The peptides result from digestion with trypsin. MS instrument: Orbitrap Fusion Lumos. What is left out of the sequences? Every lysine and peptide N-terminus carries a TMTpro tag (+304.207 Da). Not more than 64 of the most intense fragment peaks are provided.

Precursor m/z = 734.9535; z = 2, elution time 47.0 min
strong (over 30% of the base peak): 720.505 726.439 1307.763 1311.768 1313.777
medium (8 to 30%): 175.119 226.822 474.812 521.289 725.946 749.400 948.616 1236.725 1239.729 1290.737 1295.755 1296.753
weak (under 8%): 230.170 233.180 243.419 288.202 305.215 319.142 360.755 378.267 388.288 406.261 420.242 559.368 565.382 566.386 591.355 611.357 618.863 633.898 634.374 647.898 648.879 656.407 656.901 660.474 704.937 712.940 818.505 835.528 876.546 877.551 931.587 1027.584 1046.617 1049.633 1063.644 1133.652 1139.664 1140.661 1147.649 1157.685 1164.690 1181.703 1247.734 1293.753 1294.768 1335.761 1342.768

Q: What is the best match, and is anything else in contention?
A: TDIDKIR (near certain, 99%)

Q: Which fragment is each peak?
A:
* 720.505 = y3
* 726.439 = precursor-NH3++
* 948.616 = y5
* 749.400 = b4
* 521.289 = b2
* 474.812 = y5++
* 175.119 = y1
* 725.946 = precursor-H2O++
* 1063.644 = y6
* 305.215 = tag ion
* 835.528 = y4
* 406.261 = b1
* 647.898 = b6++
* 1181.703 = b5
* 818.505 = y4-NH3
* 931.587 = y5-NH3
* 1046.617 = y6-NH3
* 634.374 = b3
* 591.355 = b5++
* 288.202 = y2
* 378.267 = a1

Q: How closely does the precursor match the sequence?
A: Using the theoretical m/z of 734.9526, one obtains an error of +1.2 ppm.